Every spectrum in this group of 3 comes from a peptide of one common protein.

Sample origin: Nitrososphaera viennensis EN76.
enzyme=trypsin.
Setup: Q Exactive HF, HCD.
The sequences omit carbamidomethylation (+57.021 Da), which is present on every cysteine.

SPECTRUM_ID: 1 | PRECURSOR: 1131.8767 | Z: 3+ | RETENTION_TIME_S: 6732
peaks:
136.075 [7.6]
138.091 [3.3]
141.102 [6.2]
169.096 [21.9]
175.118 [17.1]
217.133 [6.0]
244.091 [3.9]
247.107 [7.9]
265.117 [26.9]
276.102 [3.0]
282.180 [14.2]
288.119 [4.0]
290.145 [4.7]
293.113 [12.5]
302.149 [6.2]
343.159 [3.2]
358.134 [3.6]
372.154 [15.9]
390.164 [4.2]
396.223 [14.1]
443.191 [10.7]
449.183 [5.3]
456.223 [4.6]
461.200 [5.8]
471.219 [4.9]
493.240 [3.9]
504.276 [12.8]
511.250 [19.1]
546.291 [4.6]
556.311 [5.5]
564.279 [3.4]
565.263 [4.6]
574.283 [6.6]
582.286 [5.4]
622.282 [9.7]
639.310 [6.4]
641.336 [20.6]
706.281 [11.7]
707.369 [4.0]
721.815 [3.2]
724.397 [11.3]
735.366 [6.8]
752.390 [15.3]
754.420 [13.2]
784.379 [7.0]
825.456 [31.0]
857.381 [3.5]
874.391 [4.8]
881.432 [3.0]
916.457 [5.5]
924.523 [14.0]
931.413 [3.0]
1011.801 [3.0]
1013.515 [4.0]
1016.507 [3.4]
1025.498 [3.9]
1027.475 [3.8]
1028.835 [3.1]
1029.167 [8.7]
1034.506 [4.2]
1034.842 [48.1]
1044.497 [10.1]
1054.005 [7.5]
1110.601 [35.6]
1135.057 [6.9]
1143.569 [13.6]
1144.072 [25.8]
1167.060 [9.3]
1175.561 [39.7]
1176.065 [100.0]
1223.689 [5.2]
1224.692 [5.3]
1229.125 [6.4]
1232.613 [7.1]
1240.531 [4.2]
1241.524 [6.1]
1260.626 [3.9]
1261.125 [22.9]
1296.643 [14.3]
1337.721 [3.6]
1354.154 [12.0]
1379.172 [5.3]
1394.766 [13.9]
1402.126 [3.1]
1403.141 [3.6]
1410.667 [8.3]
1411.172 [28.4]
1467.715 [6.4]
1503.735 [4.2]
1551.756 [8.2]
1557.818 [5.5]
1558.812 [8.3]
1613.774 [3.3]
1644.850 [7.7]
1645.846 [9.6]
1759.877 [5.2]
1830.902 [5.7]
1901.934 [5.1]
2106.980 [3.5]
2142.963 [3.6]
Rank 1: EYPALNDAGLPFGM[Oxidation]AADSYGNIWVALHTIDR
Conf.: near certain, 99%
Annotation: 1176.065 (y21++ 13C); 1175.561 (y21++); 1110.601 (y9); 825.456 (y7); 265.117 (a2); 1144.072 (y21-CH4SO++ 13C); 641.336 (y5); 511.250 (int(PALND)); 175.118 (y1); 372.154 (b3-H2O); 282.180 (int(PAL)); 396.223 (int(PALN)); 924.523 (y8); 1394.766 (y12); 1143.569 (y21-CH4SO++); 754.420 (y6); 504.276 (y4); 293.113 (b2); 443.191 (b4-H2O); 1044.497 (b10); 1645.846 (y14 13C); 1167.060 (y21-NH3++); 1410.667 (y26++); 1558.812 (y13 13C); 1644.850 (y14); 136.075 (immonium Y); 574.283 (b5); 302.149 (int(PFG)); 461.200 (b4); 1830.902 (y16); 1557.818 (y13); 582.286 (int(PALNDA)); 1224.692 (y10 13C); 449.183 (int(PFGM[Oxidation])); 1223.689 (y10); 1759.877 (y15); 1901.934 (y17); 874.391 (b8); 290.145 (y2); 546.291 (a5); 390.164 (b3); 1034.506 (y29+++); 1260.626 (y23++); 244.091 (int(DAG)); 1027.475 (b10-NH3); 1337.721 (y11); 358.134 (int(NDAG)); 1016.507 (a10); 343.159 (int(LND)); 276.102 (int(GM[Oxidation]A)); 931.413 (b9)

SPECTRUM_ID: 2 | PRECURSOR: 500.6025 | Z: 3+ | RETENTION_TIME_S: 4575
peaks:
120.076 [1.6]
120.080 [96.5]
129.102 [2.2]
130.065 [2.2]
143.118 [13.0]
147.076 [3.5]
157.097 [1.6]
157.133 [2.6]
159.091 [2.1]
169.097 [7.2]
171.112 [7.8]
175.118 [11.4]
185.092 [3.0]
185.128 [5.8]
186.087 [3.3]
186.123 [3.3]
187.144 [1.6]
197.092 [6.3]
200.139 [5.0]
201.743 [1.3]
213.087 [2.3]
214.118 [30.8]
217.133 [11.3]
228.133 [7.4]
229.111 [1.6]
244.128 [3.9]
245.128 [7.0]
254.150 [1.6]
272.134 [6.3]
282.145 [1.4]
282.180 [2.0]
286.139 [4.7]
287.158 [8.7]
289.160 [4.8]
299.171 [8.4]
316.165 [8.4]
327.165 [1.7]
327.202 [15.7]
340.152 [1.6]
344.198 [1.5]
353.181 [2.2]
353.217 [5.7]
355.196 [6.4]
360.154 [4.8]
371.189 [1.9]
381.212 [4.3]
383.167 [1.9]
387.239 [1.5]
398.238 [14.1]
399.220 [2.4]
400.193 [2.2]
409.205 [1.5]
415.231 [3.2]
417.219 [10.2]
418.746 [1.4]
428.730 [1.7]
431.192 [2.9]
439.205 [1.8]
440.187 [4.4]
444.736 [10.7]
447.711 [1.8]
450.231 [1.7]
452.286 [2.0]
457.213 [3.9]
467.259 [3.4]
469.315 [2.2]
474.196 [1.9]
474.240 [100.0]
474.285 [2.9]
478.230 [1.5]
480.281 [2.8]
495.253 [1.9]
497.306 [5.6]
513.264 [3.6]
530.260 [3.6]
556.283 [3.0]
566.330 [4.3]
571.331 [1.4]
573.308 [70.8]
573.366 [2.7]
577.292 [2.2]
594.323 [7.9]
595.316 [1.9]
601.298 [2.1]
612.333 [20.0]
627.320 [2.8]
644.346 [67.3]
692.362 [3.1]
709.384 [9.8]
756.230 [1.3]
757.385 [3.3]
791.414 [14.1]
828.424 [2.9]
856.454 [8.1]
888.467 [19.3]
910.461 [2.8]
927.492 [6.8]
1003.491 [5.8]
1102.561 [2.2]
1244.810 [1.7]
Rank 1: VNLAVDPFAVGQNR
Conf.: near certain, 99%
Annotation: 474.240 (y4); 120.080 (immonium F); 573.308 (y5); 644.346 (y6); 214.118 (b2); 612.333 (b6); 888.467 (y8); 327.202 (b3); 398.238 (b4); 791.414 (y7); 143.118 (int(AV-CO)); 175.118 (y1); 217.133 (int(PF-CO)); 444.736 (y8++); 417.219 (y3); 709.384 (b7); 287.158 (y5++); 316.165 (int(PFA)); 299.171 (int(NLA)); 856.454 (b8); 594.323 (b6-H2O); 171.112 (int(AV)); 228.133 (int(NL)); 245.128 (int(PF)); 927.492 (b9); 197.092 (b2-NH3); 272.134 (y2-NH3); 1003.491 (y9); 185.128 (int(LA)); 497.306 (b5); 200.139 (int(NL-CO)); 360.154 (int(DPF)); 289.160 (y2); 286.139 (int(AVD)); 381.212 (b4-NH3); 457.213 (y4-NH3); 186.123 (a2); 186.087 (int(GQ)); 415.231 (int(PFAV)); 692.362 (b7-NH3); 556.283 (y5-NH3); 185.092 (int(DP-CO)); 431.192 (int(DPFA)); 910.461 (b9-NH3); 480.281 (b5-NH3); 627.320 (y6-NH3); 157.133 (int(LA-CO)); 399.220 (int(LAVD)); 213.087 (int(DP)); 1102.561 (y10); 469.315 (a5); 129.102 (int(VG-CO)); 400.193 (y3-NH3); 229.111 (y4-NH3++); 157.097 (int(VG))

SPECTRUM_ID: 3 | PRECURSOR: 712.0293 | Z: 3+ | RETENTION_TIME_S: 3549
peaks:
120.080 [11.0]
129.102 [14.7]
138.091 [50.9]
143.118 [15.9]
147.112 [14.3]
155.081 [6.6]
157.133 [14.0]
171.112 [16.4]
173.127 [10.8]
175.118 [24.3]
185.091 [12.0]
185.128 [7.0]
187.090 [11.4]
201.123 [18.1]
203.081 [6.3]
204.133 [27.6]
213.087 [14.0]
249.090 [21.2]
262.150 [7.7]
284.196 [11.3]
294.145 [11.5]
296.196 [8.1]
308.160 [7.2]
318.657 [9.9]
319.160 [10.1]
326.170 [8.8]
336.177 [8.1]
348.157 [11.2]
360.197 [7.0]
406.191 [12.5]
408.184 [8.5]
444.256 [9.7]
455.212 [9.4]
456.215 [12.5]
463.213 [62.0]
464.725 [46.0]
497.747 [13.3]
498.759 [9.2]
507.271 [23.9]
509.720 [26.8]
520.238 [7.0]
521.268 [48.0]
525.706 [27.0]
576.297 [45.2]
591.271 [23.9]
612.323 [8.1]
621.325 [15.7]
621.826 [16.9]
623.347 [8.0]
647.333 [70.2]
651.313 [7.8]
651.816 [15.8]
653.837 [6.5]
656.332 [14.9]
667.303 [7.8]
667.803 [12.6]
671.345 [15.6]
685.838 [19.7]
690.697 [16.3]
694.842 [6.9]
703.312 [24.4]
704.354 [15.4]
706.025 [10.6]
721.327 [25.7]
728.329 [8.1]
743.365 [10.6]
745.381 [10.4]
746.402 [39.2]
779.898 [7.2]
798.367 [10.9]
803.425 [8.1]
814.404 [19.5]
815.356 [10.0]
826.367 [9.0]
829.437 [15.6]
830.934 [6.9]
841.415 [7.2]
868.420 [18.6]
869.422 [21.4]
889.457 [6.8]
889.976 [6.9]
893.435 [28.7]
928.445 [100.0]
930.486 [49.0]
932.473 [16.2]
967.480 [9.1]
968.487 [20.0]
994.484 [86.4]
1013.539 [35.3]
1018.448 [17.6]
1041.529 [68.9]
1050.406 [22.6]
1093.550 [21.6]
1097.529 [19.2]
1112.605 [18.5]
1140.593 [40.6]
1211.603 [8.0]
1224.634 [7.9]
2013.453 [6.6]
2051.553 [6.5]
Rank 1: LSSRPDSANLVTM[Oxidation]VALGSDGK
Conf.: near certain, 99%
Annotation: 928.445 (b9); 994.484 (y10); 647.333 (y7); 1041.529 (b10); 463.213 (y5); 930.486 (y10-CH4SO); 521.268 (b10++); 464.725 (b9++); 576.297 (y6); 1140.593 (b11); 746.402 (y8); 1013.539 (a10); 893.435 (y9); 204.133 (y2); 1093.550 (y11); 249.090 (int(TM[Oxidation])); 685.838 (b13-H2O++); 814.404 (b8); 1112.605 (a11); 201.123 (b2); 621.826 (b12++ 13C); 171.112 (int(VA)); 690.697 (precursor-CH4SO+++); 143.118 (int(VA-CO)); 621.325 (b12++); 829.437 (y9-CH4SO); 656.332 (b6); 129.102 (y1-H2O); 147.112 (y1); 157.133 (int(AL-CO)); 213.087 (int(PD)); 497.747 (y10++); 406.191 (y4); 456.215 (b9-NH3++); 185.091 (int(PD-CO)); 284.196 (int(VAL)); 348.157 (int(VTM[Oxidation])); 173.127 (a2); 706.025 (precursor-H2O+++); 743.365 (b7); 319.160 (y3); 444.256 (b4); 967.480 (y19++); 612.323 (b12-H2O++); 262.150 (b5-H2O++); 779.898 (b15++); 185.128 (int(AL)); 694.842 (b13++)

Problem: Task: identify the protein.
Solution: Copper resistance protein CopC/CopD (NVIE_014310, A0A060HR63).

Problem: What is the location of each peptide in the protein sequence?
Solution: VNLAVDPFAVGQNR (506-519), LSSRPDSANLVTMVALGSDGK (659-679), EYPALNDAGLPFGMAADSYGNIWVALHTIDR (839-869).

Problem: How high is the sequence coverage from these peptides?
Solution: That is 66 of 988 residues, so 7%.